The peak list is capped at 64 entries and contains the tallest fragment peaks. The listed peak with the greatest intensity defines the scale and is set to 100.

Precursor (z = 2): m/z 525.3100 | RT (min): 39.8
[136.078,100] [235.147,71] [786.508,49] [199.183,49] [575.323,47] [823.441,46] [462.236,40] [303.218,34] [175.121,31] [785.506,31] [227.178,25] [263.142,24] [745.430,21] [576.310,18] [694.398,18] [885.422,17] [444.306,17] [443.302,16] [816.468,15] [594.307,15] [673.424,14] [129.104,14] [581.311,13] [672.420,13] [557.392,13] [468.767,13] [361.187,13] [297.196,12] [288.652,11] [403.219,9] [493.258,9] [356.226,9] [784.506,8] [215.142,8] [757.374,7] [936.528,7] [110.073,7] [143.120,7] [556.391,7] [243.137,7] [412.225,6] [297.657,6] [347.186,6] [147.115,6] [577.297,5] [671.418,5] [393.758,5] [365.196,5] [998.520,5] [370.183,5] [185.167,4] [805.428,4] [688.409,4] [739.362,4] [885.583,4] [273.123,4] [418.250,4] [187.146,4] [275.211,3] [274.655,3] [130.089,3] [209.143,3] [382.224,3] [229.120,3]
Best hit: LLELYDKR (prob. 99%)
Modified residues: none; Error: +13.1 ppm; Explained intensity: 37%; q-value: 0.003; Source protein: Uncharacterized protein (RAK27_14960, A0AAW9K5F7); Position in protein: 49-56
What each peak is: y1 (175.121), y2 (303.218), y3 (418.250), y4 (581.311), y5 (694.398), y6 (823.441), y6^2 (412.225), y7 (936.528), y7^2 (468.767), b2 (227.178), b3 (356.226), y6-H2O (805.428), y6-H2O^2 (403.219), a2 (199.183), imm. Y (136.078)
Apparently also in the isolation window: YVIDLPAKK, 2+, precursor 523.82. Ions: y1 (147.115), b2 (263.142), y2 (275.211), y4 (443.302), y5 (556.391), y6 (671.418), y7 (784.506)

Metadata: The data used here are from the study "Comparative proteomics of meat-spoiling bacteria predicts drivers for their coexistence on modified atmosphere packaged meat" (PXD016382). Recorded for this sample: material: bacterial cells; medium: meat simulation medium; time: exponential growth phase. Cleaved with trypsin. Instrument: Q Exactive HF-X; fragmentation: HCD.